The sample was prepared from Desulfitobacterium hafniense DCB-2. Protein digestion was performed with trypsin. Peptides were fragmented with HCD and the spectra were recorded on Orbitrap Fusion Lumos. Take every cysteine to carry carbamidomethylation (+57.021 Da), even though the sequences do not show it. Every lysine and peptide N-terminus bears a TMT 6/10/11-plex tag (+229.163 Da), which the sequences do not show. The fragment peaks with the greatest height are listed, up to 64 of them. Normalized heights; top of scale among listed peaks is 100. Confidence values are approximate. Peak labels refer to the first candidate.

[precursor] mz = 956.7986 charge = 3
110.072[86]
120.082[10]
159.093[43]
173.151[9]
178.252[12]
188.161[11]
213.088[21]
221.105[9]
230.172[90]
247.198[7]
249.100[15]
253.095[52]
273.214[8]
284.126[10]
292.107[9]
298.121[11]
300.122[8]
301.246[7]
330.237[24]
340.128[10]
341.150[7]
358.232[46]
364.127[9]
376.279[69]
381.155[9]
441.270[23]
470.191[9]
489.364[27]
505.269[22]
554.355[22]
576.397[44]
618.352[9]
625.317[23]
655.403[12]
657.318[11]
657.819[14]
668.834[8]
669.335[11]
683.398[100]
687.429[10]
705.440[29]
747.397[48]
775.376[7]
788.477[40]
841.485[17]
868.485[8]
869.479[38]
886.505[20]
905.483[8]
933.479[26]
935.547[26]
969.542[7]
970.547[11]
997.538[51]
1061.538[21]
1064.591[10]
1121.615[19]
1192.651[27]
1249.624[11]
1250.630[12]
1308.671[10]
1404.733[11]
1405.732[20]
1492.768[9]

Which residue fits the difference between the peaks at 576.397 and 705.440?
Gap: 129.043 | Match: glutamate (E) | Residue mass: 129.043

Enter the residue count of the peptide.
20 residues long.

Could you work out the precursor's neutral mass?
2867.374 Da, where the mass equals 3 times (m/z − 1.00728).

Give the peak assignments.
110.072 (imm(H)); 120.082 (imm(F)); 159.093 (imm(W)); 230.172 (tag ion); 284.126 (internal PDA); 300.122 (internal DSP); 330.237 (a_1+); 340.128 (internal HDS); 341.150 (internal PDAG); 358.232 (b_1+); 376.279 (y_1+); 381.155 (internal QHD); 441.270 (b_2-CH4SO+); 470.191 (internal PDAGE); 489.364 (y_2+); 505.269 (b_2+); 554.355 (b_3-CH4SO+); 576.397 (y_3+); 618.352 (b_3+); 657.318 (b_8++); 657.819 (b_8++ 13C); 683.398 (b_4-CH4SO+); 687.429 (y_4-H2O+); 705.440 (y_4+); 747.397 (b_4+); 788.477 (y_5-CH4SO+); 869.479 (b_5-CH4SO+); 905.483 (a_5+); 933.479 (b_5+); 935.547 (y_6-CH4SO+); 997.538 (b_6-CH4SO+); 1061.538 (b_6+); 1064.591 (y_7-CH4SO+); 1121.615 (y_8-CH4SO+); 1192.651 (y_9-CH4SO+); 1249.624 (b_8-CH4SO+); 1250.630 (b_8-CH4SO+ 13C); 1404.733 (y_11-CH4SO+)

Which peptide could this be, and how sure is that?
QM(+15.99)LEWQHDSPDAGEFM(+15.99)ESLK (prob. 0.99)